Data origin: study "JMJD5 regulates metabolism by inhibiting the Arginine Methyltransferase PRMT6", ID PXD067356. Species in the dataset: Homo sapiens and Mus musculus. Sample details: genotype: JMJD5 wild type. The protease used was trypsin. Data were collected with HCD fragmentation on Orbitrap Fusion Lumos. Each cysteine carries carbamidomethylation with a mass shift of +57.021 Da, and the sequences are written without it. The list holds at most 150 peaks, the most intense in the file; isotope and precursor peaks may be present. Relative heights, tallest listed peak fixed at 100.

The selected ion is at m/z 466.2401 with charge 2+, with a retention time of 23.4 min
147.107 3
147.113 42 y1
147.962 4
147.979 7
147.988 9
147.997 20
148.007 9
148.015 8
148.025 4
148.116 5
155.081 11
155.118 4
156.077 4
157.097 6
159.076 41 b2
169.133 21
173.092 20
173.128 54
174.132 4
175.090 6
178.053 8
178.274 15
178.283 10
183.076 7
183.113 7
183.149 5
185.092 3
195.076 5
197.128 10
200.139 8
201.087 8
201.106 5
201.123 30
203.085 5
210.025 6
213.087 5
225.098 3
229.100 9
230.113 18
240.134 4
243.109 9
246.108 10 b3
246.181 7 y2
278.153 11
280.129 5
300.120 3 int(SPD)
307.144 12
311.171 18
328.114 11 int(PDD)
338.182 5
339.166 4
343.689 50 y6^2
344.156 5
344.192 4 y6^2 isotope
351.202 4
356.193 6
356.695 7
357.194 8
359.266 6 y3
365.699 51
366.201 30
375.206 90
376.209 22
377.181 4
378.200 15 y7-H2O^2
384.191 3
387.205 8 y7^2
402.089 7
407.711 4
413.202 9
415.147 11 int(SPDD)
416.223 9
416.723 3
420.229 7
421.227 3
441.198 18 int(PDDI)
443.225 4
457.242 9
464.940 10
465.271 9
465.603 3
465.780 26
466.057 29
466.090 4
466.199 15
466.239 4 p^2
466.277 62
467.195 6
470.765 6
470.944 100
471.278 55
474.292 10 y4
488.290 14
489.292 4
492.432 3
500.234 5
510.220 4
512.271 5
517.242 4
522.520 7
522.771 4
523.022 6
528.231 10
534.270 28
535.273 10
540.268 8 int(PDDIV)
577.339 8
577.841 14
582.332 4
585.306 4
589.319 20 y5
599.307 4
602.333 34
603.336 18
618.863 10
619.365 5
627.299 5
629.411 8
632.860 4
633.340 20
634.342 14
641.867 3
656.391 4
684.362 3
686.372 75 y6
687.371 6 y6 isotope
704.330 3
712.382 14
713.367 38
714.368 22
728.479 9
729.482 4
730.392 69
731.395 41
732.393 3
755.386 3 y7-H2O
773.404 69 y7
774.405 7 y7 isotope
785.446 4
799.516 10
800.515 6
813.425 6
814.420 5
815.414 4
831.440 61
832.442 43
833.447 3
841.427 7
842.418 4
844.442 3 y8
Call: SASPDDIVK
Match probability: 99%
Elemental formula: C39H66N10O16; Theoretical neutral mass: 930.4658 Da; Error: -0.2 ppm; Explained intensity: 21%; Bonds covered: 8 of 8; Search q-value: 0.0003; Protein: Isoform 2 of HBS1-like protein (HBS1L, Q9Y450-2); Precursor neutral mass: 930.466 Da